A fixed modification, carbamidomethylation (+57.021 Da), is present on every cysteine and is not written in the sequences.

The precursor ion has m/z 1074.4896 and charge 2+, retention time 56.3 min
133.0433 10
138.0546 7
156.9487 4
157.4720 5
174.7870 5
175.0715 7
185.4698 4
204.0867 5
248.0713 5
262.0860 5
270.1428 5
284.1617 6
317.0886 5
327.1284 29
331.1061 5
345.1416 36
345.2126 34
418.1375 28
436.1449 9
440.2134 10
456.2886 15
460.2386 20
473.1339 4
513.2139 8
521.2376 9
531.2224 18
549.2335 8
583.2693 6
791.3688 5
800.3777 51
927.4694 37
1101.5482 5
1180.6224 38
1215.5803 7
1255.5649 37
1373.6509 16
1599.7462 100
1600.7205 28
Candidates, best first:
  SSCTLPEGTNSSPQEIDPTK (probable, 90%)
Modified residues: only the fixed ones
Elemental formula: C87H142N24O37S
Precursor error: -2.0 ppm
Bonds covered: 9 of 19
Taxon: Homo sapiens
Neutral mass: 2146.965 Da
Order not fixed by the main ion series: C3-T4, P6-E7, G8-T9, P13-I16, P18-K20
Fragment matches: 133.0433 -> imm C(cam), 175.0715 -> b2, 248.0713 -> SC internal, 262.0860 -> CT internal, 317.0886 -> b3-H2O, 345.2126 -> y3, 418.1375 -> b4-H2O, 436.1449 -> b4, 460.2386 -> y4, 521.2376 -> a5, 531.2224 -> b5-H2O, 549.2335 -> b5, 583.2693 -> PQEID internal, 791.3688 -> y15-H2O²⁺, 800.3777 -> y15²⁺, 927.4694 -> y8, 1101.5482 -> y10, 1215.5803 -> y11, 1373.6509 -> y13, 1599.7462 -> y15

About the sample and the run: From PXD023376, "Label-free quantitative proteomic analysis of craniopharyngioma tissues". The specimen is from Homo sapiens. Digestion was done with trypsin. Spectra were acquired by HCD fragmentation; the instrument was Q Exactive Plus.